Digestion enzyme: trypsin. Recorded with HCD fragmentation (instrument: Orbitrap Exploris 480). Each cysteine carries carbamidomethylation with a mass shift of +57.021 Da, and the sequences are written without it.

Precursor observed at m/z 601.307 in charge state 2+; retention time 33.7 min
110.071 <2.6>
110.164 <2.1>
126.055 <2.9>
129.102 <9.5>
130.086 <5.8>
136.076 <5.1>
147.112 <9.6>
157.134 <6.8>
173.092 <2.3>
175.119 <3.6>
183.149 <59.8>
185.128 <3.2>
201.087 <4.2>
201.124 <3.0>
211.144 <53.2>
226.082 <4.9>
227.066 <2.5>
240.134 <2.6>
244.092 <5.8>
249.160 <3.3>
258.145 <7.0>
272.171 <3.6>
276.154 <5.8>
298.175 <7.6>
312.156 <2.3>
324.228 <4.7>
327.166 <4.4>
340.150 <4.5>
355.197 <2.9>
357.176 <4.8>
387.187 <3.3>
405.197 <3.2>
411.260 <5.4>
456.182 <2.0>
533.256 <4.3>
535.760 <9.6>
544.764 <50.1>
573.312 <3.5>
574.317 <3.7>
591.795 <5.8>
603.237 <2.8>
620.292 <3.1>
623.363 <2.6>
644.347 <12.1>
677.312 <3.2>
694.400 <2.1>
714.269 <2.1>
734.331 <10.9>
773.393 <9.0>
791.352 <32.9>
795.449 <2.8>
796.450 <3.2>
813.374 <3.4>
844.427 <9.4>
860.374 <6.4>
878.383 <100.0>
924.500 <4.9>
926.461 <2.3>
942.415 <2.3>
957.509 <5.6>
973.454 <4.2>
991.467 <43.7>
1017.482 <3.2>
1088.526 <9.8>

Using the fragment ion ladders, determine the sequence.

The precursor at m/z 601.307 with charge 2+ has a neutral mass of 1200.599 Da.

Stepping through the y ions from the C-terminus, beginning from water plus a proton (19.018):
y1 147.112: +128.094 = K
y2 276.154: +129.042 = E
y3 405.197: +129.043 = E
y 533.256: +128.059 = a gap consistent with Q, or A + G
y 620.292: +87.036 = S
y 677.312: +57.020 = G
y 734.331: +57.019 = G
y 791.352: +57.021 = G
y 878.383: +87.031 = S
y 991.467: +113.084 = L/I
y 1088.526: +97.059 = P
Gap from the last y ion to MH+: 113.08 = L/I

The b series goes from the N-terminus, and its starting value is a proton (1.007):
b2 211.144: +210.137 = a gap consistent with L/I + P
b3 324.228: +113.084 = L/I
b4 411.260: +87.032 = S
b 926.461: +515.201 = a gap (residues unknown)
Beyond the last b ion, up to the whole peptide (MH+, less water): 257.14 = a gap consistent with A + W, or E + K, or R + T

Sequence with mass gaps: LPLSGGGS{128.059}EEK. L = Leu or Ile.

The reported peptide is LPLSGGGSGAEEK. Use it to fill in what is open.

128.059 = GA (calculated 128.059)
The whole peptide comes to 1200.599 Da, against 1200.599 measured.

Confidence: 99%
Peak annotations: 147.112 [y1], 276.154 [y2], 405.197 [y3], 533.256 [y5], 620.292 [y6], 677.312 [y7], 734.331 [y8], 791.352 [y9], 878.383 [y10], 991.467 [y11], 1088.526 [y12], 544.764 [y12^2], 211.144 [b2], 324.228 [b3], 411.260 [b4], 926.461 [b11], 129.102 [y1-H2O], 130.086 [y1-NH3], 258.145 [y2-H2O], 387.187 [y3-H2O], 860.374 [y10-H2O], 973.454 [y11-H2O], 535.760 [y12-H2O^2], 183.149 [a2], 173.092 [int(AE-CO)], 201.087 [int(AE)], 201.124 [int(LS)], 298.175 [int(PLS)], 355.197 [int(PLSG)]